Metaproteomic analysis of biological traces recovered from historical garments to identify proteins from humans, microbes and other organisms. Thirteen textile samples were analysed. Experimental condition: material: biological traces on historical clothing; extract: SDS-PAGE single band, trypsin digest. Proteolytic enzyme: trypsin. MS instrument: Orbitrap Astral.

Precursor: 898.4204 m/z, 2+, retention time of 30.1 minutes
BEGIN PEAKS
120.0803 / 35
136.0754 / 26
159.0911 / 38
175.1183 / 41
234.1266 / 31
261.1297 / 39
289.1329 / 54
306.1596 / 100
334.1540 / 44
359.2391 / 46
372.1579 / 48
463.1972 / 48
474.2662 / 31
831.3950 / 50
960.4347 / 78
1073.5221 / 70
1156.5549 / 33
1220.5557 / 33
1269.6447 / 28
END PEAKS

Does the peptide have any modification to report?
Yes, it is modified: oxidation on M5.

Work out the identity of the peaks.
175.1183: y1 +R
359.2391: y3 +LA
474.2662: y4 +D
831.3950: y7 +NQD
960.4347: y8 +E
1073.5221: y9 +I
1220.5557: y10 +M[Oxidation]
334.1540: b2 +WF
463.1972: b3 +E
1156.5549: y10-CH4SO
1269.6447: y11-CH4SO
306.1596: a2
120.0803: imm F
159.0911: imm W

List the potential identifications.
WFELM[Oxidation]IENQDDLAR, 0.99

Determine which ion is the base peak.
The m/z 306.1596 peak is a2, meaning the first 2 residues (WF), charge 1+, minus CO.